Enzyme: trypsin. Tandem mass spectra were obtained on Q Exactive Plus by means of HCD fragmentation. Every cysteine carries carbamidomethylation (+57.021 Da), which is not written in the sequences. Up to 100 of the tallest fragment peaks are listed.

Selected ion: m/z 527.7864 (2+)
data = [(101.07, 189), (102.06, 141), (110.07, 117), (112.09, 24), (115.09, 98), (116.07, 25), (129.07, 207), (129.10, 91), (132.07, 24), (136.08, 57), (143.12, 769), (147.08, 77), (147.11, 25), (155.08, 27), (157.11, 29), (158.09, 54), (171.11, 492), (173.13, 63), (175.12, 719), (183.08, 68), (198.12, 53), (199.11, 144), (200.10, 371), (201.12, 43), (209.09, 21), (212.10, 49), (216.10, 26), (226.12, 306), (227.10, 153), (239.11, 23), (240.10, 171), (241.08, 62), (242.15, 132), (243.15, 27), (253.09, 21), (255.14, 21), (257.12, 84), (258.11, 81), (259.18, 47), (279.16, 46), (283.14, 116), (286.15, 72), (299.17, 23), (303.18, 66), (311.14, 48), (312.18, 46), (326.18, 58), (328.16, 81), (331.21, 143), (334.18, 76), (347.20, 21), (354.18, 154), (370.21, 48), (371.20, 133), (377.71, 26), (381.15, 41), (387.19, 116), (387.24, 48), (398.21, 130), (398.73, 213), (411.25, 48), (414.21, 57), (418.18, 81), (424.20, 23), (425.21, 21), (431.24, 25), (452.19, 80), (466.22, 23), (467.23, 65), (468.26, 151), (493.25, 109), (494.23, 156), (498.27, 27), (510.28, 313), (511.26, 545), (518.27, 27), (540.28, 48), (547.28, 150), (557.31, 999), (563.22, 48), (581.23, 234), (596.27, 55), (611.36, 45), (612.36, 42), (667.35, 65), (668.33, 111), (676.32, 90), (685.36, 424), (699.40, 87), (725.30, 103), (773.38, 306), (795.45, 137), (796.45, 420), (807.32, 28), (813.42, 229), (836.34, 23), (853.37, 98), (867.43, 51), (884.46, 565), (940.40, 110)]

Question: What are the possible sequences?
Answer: AVAQQPEGVR (99%)

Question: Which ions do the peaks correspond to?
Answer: 101.07: immonium Q, 102.06: immonium E, 112.09: immonium R-NH3, 143.12: a2, 157.11: y1-H2O, 158.09: y1-NH3, 171.11: b2, 175.12: y1, 242.15: b3, 279.16: y5++, 299.17: VAQ internal, 328.16: AQQ internal, 331.21: y3, 334.18: y6-H2O++, 354.18: QQP internal, 370.21: b4, 398.21: y7-H2O++, 425.21: AQQP internal, 498.27: b5, 540.28: y5-NH3, 557.31: y5, 667.35: y6-H2O, 668.33: y6-NH3, 685.36: y6, 813.42: y7, 867.43: y8-NH3, 884.46: y8